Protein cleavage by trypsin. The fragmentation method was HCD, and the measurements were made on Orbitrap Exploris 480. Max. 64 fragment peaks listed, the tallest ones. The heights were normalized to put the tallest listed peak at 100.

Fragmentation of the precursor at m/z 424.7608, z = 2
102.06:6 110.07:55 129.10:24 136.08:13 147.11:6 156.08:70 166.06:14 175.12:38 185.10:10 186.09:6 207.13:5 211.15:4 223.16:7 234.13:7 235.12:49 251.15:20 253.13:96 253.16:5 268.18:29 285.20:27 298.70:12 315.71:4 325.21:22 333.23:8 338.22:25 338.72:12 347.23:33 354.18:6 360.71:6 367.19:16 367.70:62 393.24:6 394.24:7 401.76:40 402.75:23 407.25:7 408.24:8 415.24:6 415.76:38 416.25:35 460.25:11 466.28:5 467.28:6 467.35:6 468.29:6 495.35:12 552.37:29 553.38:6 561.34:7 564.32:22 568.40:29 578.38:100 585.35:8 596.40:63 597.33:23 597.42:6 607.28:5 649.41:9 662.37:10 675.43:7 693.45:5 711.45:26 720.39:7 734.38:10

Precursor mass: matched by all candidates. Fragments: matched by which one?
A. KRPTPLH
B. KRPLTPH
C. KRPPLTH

Choice B, KRPLTPH.

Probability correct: 0.95
Annotation:
578.38 → b5-H2O
253.13 → y2
156.08 → y1
110.07 → imm. H
235.12 → y2-H2O
415.76 → precursor-H2O 2+
416.25 → precursor-NH3 2+
347.23 → b6 2+
268.18 → b2-NH3
285.20 → b2
338.22 → b6-H2O 2+
564.32 → y5
298.70 → b5 2+
338.72 → b6-NH3 2+
495.35 → b4
675.43 → b6-H2O
360.71 → y6 2+
354.18 → y3
693.45 → b6
211.15 → int. PL